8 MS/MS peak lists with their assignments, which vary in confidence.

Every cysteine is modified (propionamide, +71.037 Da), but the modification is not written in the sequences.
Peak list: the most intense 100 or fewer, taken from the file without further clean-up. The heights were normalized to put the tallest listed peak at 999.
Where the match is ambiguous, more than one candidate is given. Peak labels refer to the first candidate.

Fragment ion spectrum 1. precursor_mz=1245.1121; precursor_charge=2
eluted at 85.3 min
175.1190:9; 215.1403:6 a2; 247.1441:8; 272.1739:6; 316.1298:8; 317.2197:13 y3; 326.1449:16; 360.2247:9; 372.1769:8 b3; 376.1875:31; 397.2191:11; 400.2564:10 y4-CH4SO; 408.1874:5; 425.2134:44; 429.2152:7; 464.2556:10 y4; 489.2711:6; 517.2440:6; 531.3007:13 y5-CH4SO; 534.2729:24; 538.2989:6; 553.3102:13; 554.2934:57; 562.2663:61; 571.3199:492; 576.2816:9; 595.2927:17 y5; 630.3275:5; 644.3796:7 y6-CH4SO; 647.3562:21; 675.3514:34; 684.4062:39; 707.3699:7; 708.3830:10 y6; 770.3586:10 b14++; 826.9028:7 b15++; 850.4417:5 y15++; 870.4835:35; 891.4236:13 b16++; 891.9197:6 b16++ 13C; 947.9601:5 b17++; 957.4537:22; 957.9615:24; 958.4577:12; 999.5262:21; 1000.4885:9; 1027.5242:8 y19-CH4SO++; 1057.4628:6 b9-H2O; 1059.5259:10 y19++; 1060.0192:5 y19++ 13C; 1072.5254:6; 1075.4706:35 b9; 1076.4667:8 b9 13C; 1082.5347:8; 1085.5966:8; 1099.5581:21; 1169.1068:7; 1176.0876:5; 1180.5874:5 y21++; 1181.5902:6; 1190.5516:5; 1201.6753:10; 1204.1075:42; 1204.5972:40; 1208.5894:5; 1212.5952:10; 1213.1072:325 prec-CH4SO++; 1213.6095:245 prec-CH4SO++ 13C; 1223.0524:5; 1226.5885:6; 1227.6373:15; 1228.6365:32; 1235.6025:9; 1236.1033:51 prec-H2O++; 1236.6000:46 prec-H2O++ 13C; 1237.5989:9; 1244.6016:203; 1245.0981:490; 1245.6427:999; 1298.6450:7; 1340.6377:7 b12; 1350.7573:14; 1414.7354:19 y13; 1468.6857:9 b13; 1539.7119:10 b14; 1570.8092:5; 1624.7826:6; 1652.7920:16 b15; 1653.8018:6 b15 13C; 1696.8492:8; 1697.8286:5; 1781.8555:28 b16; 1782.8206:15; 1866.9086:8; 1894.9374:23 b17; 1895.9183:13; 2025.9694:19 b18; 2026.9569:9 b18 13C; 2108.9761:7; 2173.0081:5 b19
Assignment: EIEMASEERPPAQALEIMM[+15.9949]GLK, 0.99
PTMs: oxidation on M19
Calculated mass: 2488.2012 Da
Explained intensity: 25%
From protein: Microtubule-associated protein 4 (MAP4, P27816)
Residues: 225-246
Residues the ladder does not order: I2-E3, M4-E7, E8-R9, P10-A12, G20-K22

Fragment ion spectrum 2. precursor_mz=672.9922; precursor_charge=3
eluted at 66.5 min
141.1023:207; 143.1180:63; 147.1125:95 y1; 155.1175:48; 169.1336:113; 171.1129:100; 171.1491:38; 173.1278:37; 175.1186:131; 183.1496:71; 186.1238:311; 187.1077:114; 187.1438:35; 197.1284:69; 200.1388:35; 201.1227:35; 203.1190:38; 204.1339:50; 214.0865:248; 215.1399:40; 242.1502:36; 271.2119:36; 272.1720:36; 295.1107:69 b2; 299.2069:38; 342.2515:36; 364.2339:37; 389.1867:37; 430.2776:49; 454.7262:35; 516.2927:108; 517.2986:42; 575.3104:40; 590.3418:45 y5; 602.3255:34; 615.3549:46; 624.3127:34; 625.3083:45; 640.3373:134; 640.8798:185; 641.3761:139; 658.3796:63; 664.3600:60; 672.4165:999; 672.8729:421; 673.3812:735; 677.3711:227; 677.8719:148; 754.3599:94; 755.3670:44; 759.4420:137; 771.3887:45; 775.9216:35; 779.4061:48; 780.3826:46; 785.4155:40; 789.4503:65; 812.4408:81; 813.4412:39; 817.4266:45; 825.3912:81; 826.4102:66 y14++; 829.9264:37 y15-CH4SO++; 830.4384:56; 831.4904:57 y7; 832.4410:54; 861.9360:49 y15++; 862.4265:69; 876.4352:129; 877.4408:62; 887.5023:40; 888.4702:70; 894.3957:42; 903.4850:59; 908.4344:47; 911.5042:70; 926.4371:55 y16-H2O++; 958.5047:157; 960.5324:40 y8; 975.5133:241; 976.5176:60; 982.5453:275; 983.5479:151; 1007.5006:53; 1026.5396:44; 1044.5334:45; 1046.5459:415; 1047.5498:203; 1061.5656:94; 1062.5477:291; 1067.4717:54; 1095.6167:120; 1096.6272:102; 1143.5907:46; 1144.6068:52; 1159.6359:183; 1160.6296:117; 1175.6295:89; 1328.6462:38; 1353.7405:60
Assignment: FM[+15.9949]ATNDLM[+15.9949]TELQKDSIK, 0.70; alternatively something else, 0.30

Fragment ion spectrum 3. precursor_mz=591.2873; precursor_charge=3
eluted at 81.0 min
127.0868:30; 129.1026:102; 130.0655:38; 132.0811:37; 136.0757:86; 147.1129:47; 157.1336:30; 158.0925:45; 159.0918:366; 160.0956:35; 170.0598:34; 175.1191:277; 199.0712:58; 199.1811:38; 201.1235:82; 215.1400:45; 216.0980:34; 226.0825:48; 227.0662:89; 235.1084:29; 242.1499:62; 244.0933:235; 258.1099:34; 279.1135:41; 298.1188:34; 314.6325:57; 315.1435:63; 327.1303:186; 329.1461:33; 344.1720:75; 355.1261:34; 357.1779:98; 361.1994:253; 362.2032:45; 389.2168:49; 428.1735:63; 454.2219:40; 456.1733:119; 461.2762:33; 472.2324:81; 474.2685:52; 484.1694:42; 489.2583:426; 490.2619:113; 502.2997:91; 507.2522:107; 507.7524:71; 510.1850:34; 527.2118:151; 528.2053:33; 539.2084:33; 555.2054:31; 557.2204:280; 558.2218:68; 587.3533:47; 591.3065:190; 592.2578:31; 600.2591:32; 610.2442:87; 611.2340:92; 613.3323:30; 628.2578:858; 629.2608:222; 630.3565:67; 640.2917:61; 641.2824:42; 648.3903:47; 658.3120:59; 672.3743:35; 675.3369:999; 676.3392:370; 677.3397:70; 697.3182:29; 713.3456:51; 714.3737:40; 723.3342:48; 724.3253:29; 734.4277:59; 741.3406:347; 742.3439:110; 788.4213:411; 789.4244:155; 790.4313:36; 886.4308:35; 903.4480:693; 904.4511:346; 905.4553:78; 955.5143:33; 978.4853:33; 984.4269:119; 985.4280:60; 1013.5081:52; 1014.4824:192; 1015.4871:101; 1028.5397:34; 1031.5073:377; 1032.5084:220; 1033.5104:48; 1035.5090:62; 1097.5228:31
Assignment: unknown

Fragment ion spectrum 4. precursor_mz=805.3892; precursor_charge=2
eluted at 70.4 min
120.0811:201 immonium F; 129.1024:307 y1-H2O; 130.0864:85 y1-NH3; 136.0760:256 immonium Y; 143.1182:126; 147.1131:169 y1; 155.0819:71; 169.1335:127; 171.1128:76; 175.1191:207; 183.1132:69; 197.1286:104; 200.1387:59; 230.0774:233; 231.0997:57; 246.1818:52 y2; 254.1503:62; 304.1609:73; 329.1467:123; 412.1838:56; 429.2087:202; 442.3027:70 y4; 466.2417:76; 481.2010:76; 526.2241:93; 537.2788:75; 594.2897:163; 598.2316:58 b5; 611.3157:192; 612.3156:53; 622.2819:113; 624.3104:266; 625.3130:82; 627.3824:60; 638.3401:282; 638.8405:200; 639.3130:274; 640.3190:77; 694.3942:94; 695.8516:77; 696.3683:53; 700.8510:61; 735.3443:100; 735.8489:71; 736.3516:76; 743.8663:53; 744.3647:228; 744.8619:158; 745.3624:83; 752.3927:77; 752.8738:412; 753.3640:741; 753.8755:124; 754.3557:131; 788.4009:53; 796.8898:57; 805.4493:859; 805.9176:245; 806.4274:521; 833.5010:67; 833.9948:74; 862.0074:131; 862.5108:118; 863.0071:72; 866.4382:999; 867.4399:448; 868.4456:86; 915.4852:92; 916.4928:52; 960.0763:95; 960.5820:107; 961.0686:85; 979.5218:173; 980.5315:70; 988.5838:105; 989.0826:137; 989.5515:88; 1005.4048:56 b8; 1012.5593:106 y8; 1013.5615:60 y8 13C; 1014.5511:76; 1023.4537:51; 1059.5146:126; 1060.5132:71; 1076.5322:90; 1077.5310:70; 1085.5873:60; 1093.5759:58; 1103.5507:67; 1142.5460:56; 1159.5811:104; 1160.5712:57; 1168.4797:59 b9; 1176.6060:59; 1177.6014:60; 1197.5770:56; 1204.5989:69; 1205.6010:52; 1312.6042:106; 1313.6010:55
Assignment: EAMEHPYFYPVVK, 0.70; alternatively something else, 0.30

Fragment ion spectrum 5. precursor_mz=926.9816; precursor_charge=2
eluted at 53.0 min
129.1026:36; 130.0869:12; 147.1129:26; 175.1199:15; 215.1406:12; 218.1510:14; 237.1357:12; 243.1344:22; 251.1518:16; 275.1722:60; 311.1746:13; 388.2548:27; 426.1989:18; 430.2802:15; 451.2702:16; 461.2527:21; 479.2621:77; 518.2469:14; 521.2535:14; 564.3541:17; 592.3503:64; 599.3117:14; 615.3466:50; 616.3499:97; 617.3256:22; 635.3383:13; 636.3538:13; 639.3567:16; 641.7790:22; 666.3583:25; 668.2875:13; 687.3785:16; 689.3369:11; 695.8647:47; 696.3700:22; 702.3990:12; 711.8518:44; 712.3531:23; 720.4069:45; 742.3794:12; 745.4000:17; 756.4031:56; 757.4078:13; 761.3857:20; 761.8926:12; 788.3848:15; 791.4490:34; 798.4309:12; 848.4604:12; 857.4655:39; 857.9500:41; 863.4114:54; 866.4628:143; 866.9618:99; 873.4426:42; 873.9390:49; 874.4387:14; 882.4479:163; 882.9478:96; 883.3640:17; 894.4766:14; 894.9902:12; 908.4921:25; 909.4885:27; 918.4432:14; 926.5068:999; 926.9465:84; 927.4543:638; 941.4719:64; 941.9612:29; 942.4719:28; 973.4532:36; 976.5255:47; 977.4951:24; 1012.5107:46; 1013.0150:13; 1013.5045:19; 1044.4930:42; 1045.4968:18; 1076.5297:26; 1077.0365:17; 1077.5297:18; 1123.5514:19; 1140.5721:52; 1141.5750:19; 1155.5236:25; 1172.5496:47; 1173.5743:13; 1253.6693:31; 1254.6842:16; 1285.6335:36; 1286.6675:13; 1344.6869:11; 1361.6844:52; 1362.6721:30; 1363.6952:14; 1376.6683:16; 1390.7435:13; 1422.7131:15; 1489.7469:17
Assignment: unassigned

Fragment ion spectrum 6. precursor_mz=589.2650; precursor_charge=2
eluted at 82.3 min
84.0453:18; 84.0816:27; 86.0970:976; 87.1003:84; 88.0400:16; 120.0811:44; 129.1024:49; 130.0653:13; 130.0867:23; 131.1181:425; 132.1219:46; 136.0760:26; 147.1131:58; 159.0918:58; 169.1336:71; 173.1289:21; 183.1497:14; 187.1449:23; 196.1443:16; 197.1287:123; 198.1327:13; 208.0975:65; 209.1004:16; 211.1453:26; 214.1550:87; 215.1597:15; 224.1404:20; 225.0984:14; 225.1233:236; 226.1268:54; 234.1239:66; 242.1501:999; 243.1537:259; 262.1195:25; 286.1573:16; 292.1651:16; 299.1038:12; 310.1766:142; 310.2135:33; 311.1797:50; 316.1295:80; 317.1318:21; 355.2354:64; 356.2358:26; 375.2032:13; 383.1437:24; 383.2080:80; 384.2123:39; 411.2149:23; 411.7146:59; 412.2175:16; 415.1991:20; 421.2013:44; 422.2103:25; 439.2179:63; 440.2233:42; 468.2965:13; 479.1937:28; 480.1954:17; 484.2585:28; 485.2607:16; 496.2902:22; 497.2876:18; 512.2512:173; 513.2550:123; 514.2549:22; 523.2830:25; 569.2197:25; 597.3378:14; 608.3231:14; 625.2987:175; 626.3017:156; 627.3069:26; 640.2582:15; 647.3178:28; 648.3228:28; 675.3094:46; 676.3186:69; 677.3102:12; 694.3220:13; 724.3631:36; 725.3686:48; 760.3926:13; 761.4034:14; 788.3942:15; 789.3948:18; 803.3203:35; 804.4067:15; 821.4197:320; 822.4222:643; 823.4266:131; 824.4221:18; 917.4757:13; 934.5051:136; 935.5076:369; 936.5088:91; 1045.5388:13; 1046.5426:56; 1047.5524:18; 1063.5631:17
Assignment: not identified

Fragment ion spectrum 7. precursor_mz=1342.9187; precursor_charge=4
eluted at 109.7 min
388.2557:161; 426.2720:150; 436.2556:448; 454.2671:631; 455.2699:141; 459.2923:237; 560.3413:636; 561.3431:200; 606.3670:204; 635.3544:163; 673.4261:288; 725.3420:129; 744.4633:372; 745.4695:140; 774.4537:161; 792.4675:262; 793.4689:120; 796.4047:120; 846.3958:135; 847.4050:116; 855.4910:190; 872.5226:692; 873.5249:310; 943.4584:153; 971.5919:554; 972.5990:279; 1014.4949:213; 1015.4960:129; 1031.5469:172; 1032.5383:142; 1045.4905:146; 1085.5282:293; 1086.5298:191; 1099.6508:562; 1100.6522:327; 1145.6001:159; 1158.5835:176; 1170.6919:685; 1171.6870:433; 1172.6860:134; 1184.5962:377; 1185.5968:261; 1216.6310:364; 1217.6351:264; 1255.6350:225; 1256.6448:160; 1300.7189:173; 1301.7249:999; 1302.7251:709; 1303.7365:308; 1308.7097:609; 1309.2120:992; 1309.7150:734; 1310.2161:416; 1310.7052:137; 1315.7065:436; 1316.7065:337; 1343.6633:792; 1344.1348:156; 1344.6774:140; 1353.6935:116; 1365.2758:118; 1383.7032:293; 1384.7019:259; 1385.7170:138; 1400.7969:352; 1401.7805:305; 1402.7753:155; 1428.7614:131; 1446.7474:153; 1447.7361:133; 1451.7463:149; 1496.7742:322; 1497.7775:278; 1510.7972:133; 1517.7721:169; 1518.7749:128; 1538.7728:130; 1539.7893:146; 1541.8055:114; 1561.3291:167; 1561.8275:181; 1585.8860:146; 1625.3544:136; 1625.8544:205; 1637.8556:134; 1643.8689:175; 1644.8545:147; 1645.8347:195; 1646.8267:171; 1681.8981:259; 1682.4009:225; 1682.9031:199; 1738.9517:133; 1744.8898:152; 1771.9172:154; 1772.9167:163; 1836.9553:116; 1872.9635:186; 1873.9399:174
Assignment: unknown

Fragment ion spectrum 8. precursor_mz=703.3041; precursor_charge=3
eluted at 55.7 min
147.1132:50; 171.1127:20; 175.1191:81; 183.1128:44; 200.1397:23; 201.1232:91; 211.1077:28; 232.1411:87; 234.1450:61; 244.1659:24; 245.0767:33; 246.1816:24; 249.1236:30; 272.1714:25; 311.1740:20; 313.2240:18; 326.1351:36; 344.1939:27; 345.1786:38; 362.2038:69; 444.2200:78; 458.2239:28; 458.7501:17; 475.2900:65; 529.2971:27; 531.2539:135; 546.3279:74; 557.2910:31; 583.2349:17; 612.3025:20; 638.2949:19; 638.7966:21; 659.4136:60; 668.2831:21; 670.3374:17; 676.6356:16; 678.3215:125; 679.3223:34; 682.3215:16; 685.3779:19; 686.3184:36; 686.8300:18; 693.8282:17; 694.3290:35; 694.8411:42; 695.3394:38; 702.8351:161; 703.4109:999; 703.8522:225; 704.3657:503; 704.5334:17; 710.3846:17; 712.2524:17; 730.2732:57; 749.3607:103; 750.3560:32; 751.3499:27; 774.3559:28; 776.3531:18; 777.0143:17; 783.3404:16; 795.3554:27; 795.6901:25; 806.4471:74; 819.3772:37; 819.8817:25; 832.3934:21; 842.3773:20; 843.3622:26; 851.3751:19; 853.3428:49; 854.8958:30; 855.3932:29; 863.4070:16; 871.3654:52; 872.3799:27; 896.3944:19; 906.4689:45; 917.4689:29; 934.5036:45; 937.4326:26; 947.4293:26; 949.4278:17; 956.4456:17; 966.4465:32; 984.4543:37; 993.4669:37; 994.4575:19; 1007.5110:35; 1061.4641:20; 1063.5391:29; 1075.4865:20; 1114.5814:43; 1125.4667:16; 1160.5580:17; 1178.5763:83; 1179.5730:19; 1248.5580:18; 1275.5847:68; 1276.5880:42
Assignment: none found

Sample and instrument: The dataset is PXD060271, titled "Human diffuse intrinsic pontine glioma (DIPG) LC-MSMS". Source organism: Homo sapiens. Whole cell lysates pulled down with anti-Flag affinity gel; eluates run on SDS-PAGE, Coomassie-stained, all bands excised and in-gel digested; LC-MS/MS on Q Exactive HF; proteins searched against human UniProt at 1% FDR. The proteins were cleaved with trypsin. Instrument: Q Exactive HF, HCD.